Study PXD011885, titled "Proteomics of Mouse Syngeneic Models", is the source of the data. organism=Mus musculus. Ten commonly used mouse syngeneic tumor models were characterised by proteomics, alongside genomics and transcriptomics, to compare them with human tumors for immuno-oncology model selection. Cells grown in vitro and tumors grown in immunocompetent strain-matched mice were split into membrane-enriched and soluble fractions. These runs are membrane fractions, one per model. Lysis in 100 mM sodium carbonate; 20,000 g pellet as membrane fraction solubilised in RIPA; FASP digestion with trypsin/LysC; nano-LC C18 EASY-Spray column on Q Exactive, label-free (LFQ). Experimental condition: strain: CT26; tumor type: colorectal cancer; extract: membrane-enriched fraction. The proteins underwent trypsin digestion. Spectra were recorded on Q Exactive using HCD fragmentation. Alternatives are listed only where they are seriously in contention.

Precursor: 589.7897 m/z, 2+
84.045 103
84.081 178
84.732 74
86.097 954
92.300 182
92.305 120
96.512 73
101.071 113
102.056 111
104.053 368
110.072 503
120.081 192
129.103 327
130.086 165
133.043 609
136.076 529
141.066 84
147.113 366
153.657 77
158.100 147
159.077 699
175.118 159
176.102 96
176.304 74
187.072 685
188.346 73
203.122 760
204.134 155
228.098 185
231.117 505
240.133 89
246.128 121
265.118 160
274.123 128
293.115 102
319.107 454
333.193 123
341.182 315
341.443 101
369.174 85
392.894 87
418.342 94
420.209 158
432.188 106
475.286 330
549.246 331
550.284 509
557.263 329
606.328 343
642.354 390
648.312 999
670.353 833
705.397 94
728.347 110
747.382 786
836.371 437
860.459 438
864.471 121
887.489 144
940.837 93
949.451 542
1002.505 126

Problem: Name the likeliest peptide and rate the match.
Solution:
#1 TGC[Carbamidomethyl]LVVEMGGR (0.99)

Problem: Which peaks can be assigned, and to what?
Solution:
175.118,y1+
420.209,y4+
549.246,y5+
648.312,y6+
747.382,y7+
860.459,y8+
159.077,b2+
319.107,b3+
432.188,b4+
141.066,b2-H2O+
84.045,E-H2O immonium
86.097,L/I immonium
102.056,E immonium
104.053,M immonium
133.043,C(cam) immonium